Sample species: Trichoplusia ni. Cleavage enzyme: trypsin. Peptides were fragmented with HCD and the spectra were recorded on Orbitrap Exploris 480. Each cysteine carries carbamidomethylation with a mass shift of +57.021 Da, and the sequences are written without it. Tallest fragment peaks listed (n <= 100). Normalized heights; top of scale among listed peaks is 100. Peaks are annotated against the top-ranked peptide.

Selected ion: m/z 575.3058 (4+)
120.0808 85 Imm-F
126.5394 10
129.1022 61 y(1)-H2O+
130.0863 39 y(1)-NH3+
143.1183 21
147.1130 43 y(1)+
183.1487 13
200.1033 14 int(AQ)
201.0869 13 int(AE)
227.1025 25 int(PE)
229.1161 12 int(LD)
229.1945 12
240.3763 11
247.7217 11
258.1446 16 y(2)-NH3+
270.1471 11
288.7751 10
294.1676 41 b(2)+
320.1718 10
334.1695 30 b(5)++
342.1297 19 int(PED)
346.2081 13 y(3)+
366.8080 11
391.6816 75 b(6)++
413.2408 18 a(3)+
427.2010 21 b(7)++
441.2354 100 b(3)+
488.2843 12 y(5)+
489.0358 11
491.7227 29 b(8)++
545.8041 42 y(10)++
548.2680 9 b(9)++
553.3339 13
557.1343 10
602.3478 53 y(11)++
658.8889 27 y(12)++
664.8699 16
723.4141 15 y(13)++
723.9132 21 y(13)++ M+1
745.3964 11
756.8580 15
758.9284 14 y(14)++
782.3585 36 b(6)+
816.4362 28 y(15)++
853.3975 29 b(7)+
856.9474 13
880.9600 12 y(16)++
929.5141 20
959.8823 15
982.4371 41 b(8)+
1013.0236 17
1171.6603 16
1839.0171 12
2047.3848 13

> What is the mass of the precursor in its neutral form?
Multiplying (m/z − 1.00728) by 4 gives a neutral mass of 2297.194 Da.

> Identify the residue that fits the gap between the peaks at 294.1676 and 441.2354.
The interval measures 147.0678 and matches phenylalanine (F), residue mass 147.0684.

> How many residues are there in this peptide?
The peptide has 20 residues.

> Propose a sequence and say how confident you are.
RHFPEDAELLFARLDAAAQK - 99%

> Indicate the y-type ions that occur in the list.
y1, y3, y5, y10, y11, y12, y13, y14, y15 and y16.

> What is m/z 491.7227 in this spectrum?
Assignment for m/z 491.7227: b(8)++, i.e. the first 8 residues (RHFPEDAE), charge 2+.

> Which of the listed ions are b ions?
b2, b3, b5, b6, b7, b8 and b9.